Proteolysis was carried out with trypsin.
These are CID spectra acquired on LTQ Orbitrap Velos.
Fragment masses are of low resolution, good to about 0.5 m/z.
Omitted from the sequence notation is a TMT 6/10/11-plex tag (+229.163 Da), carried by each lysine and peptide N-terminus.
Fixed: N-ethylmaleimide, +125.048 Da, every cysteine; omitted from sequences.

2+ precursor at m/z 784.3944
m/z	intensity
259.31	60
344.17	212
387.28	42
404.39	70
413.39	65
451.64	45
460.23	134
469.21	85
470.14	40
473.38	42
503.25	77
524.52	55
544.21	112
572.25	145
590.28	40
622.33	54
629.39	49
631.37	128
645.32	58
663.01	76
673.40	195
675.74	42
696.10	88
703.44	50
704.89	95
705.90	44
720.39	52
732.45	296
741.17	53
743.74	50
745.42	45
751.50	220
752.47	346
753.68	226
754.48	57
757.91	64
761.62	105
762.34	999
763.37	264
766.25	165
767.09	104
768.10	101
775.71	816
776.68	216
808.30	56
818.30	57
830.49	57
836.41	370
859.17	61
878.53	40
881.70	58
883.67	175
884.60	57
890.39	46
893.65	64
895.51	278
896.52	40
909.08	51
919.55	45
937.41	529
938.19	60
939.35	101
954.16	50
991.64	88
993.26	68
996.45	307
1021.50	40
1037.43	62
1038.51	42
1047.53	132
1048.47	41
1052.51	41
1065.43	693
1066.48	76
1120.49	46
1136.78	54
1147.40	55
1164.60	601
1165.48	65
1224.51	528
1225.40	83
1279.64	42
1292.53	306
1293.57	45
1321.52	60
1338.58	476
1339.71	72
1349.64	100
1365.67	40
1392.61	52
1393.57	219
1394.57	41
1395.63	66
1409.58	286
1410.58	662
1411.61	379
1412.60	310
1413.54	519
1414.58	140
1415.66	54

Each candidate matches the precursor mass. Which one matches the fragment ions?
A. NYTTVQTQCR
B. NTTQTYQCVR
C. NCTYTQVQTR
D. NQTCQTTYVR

C, i.e. NCTYTQVQTR. Compare the matched b and y ions: 7 for A, 6 for B, 16 for C and 4 for D.

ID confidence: 99%
Interpreted peaks: {"b1": 344.17, "y3": 404.39, "y4": 503.25, "a2": 544.21, "b2": 572.25, "y5": 631.37, "a3": 645.32, "b3": 673.40, "y6": 732.45, "precursor-H2O^2": 775.71, "a4": 808.30, "b4-H2O": 818.30, "b4": 836.41, "y7": 895.51, "y7 M+1": 896.52, "b5": 937.41, "y8": 996.45, "a6": 1037.43, "b6-H2O": 1047.53, "b6": 1065.43, "b6 M+1": 1066.48, "b7": 1164.60, "b7 M+1": 1165.48, "y9": 1224.51, "y9 M+1": 1225.40, "b8": 1292.53, "b8 M+1": 1293.57, "a9": 1365.67, "b9": 1393.57, "b9 M+1": 1394.57}